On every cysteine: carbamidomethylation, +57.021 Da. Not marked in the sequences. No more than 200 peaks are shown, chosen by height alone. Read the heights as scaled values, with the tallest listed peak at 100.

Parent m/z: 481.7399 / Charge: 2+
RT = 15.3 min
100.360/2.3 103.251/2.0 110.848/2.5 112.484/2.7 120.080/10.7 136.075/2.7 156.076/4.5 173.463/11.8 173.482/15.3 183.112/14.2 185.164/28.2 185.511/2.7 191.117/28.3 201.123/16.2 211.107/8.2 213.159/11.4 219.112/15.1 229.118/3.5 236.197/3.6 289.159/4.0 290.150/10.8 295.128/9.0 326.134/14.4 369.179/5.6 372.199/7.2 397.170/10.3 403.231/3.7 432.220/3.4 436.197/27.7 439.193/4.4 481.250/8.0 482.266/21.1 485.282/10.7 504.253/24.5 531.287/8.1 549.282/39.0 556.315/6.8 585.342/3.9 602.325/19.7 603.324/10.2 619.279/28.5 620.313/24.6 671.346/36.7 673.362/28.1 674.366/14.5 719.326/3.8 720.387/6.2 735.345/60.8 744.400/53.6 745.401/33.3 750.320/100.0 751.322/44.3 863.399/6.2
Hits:
- VIMDGQSGR	98%
PTMs: none; Molecular formula: C38H67N13O14S; Calculated mass: 961.4651 Da; Precursor error: +0.1 ppm; Bond coverage: 4 of 8; Protein: RRM domain-containing protein (gar2, B6JV57)
Peak labels: 750.320 y7+, 751.322 y7+ isotope, 619.279 y6+, 185.164 a2+, 504.253 y5+, 213.159 b2+, 863.399 y8+

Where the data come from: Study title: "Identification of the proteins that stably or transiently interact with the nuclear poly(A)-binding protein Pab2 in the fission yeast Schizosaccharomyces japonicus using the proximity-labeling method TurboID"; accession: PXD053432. Source organism: Schizosaccharomyces japonicus. Conditions of this sample: material: vegetative cells; genotype: Pab2-TurboID fusion; treatment: bait: Pab2-TurboID proximity labeling; extract: streptavidin enrichment of biotinylated proteins. Enzyme: trypsin. Instrument: Orbitrap Fusion (fragmentation by HCD).